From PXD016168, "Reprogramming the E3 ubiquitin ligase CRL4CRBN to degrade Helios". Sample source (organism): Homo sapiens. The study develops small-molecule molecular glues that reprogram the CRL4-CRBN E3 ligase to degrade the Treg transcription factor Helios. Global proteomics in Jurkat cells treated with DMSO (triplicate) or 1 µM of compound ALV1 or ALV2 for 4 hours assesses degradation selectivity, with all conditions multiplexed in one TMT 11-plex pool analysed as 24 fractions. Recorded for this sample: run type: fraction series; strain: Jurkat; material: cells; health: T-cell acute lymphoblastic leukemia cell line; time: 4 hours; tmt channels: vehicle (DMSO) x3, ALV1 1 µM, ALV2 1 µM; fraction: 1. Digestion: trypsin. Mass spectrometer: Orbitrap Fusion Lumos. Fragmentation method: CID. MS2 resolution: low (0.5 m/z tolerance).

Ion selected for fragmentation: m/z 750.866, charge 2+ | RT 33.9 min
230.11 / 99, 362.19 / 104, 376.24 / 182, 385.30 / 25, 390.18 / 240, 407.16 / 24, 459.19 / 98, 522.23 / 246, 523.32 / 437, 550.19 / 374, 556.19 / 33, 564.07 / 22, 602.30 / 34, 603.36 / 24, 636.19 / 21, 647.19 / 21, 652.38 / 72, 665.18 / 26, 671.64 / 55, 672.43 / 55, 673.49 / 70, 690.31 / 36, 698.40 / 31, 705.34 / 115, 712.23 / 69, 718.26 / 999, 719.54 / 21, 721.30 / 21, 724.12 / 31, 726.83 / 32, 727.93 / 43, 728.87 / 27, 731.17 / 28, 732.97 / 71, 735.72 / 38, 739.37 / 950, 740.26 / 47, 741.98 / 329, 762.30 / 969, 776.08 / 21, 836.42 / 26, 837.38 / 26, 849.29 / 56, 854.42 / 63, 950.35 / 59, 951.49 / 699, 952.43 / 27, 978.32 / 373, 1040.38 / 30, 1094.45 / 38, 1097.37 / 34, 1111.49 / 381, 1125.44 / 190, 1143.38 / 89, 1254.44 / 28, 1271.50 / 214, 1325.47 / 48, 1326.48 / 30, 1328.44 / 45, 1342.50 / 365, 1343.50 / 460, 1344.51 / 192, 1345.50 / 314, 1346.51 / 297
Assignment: (+229.16)-C(+57.02)C(+57.02)PDSEFK(+229.16)
Estimated probability: 99%
Mods: a TMT 6/10/11-plex tag on the N-terminus, carbamidomethylation on C1, carbamidomethylation on C2 and a TMT 6/10/11-plex tag on K8; Calculated monoisotopic mass: 1499.7154 Da; Backbone bonds with an ion: 7 of 7; Protein match: XIAP-associated factor 1 (XAF1, Q6GPH4); Location: 172-179; Measured neutral mass: 1499.717 Da
Interpreted peaks: 376.24 y1, 523.32 y2, 652.38 y3, 739.37 y4, 854.42 y5, 951.49 y6, 1111.49 y7, 390.18 b1, 550.19 b2, 647.19 b3, 762.30 b4, 849.29 b5, 978.32 b6, 1125.44 b7, 721.30 y4-H2O, 836.42 y5-H2O, 1094.45 y7-NH3, 362.19 a1, 522.23 a2, 950.35 a6, 741.98 precursor-H2O 2+, 740.26 y4 iso1, 952.43 y6 iso1